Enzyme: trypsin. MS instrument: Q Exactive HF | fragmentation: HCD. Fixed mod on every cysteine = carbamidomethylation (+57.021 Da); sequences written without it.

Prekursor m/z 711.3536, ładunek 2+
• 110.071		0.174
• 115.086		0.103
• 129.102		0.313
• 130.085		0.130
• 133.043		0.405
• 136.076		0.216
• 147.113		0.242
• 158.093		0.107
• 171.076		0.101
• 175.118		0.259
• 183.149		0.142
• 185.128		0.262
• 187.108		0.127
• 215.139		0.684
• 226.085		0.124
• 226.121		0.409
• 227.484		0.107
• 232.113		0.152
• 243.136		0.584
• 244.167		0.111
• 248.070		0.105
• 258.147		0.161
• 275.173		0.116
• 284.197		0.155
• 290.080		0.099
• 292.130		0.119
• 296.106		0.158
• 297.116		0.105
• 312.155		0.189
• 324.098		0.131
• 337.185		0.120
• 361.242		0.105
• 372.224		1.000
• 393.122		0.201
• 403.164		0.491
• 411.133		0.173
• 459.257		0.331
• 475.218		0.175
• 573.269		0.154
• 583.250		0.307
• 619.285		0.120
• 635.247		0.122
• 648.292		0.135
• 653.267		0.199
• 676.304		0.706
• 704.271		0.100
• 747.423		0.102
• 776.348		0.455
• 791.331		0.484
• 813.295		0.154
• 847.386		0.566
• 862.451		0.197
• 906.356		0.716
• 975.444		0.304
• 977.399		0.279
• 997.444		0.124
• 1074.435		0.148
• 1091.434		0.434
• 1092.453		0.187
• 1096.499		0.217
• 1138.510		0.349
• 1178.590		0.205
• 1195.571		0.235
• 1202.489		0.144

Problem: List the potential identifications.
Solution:
1. LAVYQAGASEGAER (99%)

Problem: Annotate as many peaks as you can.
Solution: 175.118 y1; 648.292 y6; 776.348 y8; 847.386 y9; 975.444 y10; 1138.510 y11; 619.285 y12^2; 185.128 b2; 284.197 b3; 158.093 y1-17; 136.076 imm Y

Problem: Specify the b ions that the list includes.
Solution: b2 and b3.

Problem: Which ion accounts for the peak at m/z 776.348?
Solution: At m/z 776.348: y8, corresponding to the last 8 residues (GASEGAER), charge 1+.

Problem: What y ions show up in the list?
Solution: y1, y6, y8, y9, y10, y11 and y12.